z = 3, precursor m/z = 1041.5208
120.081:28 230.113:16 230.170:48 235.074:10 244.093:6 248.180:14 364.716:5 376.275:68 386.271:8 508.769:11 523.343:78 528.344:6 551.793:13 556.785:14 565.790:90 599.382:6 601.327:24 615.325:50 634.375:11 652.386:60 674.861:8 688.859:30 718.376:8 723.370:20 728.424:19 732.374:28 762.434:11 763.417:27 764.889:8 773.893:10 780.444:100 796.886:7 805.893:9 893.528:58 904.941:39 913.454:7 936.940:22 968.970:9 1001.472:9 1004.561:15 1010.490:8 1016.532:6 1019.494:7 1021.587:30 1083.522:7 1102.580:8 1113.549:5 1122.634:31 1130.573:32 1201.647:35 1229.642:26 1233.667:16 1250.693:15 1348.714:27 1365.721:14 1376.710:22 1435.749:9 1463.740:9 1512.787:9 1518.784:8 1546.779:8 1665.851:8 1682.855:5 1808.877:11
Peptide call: [TMT6plex]-RAAAEGGSSNVFSM[Oxidation]FDQTQIQEFK[TMT6plex] (0.99)
Mods: a TMT 6/10/11-plex tag on the N-terminus, oxidation on M14 and a TMT 6/10/11-plex tag on K24; Calculated monoisotopic mass: 3121.5544 Da; Matched intensity: 86%; Bonds covered: 19 of 23; Protein match: Myosin light chain 11 (MYL11, A0A9L0RRT1); Residues: 38-61; Species: Equus caballus; Precursor neutral mass: 3121.541 Da; Order not fixed by the main ion series: G6-S9
Peaks accounted for:
120.081 28 F immonium
230.113 16 int QT
230.170 48 tag ion
235.074 10 int SM[Oxidation]
244.093 6 int DQ
248.180 14 ?
364.716 5 b5(2+)
376.275 68 y1
386.271 8 b1
508.769 11 b9(2+)
523.343 78 y2
528.344 6 b3
551.793 13 ?
556.785 14 b10-H2O(2+)
565.790 90 b10(2+)
599.382 6 b4
601.327 24 ?
615.325 50 b11(2+)
634.375 11 y3-H2O
652.386 60 y3
674.861 8 ?
688.859 30 b12(2+)
718.376 8 ?
723.370 20 b13-H2O(2+)
728.424 19 b5
732.374 28 b13(2+)
762.434 11 y4-H2O
763.417 27 y4-NH3
764.889 8 ?
773.893 10 ?
780.444 100 y4
796.886 7 b14-H2O(2+)
805.893 9 b14(2+)
893.528 58 y5
904.941 39 ?
913.454 7 ?
936.940 22 b16(2+)
968.970 9 ?
1001.472 9 ?
1004.561 15 y6-NH3
1010.490 8 ?
1016.532 6 b9
1019.494 7 ?
1021.587 30 y6
1083.522 7 ?
1102.580 8 a10
1113.549 5 b10-NH3
1122.634 31 y7
1130.573 32 b10
1201.647 35 a11
1229.642 26 b11
1233.667 16 y8-NH3
1250.693 15 y8
1348.714 27 a12
1365.721 14 y9
1376.710 22 b12
1435.749 9 a13
1463.740 9 b13
1512.787 9 y10
1518.784 8 ?
1546.779 8 b14-CH4SO
1665.851 8 ?
1682.855 5 y12-CH4SO
1808.877 11 b16-CH4SO

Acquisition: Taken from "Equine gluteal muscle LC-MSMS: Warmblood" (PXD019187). Organism: Equus caballus. Snap-frozen gluteal muscle in RIPA buffer; FASP trypsin digest; C18 desalting; TMT10 labelling, pooled; OFFGEL fractionation into 12 fractions; EASY-nLC 1200 C18 nano-LC; Q Exactive HF-X, top 20 HCD. Sample details: strain: Warmblood; material: gluteus medius muscle; mixed groups: myofibrillar myopathy and control horses in one TMT10 set; extract: RIPA buffer protein extract, tryptic peptides. Protease used: trypsin.